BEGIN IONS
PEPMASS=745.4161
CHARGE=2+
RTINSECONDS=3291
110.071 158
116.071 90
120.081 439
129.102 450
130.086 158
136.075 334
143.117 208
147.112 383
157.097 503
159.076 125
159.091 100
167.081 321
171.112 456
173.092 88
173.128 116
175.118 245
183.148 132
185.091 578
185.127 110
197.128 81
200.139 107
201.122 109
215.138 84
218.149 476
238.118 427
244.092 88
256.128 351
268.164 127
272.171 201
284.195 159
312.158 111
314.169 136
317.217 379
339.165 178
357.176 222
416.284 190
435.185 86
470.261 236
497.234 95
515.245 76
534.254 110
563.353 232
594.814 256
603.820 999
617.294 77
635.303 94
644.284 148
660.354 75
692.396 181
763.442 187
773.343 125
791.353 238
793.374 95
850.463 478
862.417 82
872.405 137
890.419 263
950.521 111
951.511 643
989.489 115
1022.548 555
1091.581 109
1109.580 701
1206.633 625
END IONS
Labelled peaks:
120.081	F immonium
129.102	y1-H2O
130.086	y1-NH3
143.117	a2
147.112	y1
157.097	int(PS-CO)
159.076	int(SA)
167.081	int(PS-H2O)
171.112	b2
173.092	int(AT)
185.091	int(PS)
200.139	y2-H2O
201.122	y2-NH3
218.149	y2
238.118	int(PSA-H2O)
256.128	int(PSA)
268.164	int(GLP)
284.195	b3
317.217	y3
357.176	int(PSAT)
416.284	y4
435.185	int(SAEF)
515.245	int(PSATSA)
563.353	y5
594.814	y12-H2O²⁺
603.820	y12²⁺
692.396	y6
850.463	y8
951.511	y9
1022.548	y10
1109.580	y11
1206.633	y12
Hits:
1. LGLPSATSAEFVVAK 99%
PTMs: none
Molecular formula: C68H112N16O21
Theoretical neutral mass: 1488.8188 Da
Share of listed intensity explained: 71%
Observed mass: 1488.818 Da

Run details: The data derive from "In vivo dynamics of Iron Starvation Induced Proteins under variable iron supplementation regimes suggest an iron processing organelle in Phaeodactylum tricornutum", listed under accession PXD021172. Taxonomy: Phaeodactylum tricornutum. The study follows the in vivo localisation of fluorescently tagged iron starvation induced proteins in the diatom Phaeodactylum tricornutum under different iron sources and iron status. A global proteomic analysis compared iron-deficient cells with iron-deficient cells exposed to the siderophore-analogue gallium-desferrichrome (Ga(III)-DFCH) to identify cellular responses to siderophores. Recorded for this sample: material: cells. Cleaved with trypsin. Run on Q Exactive Plus.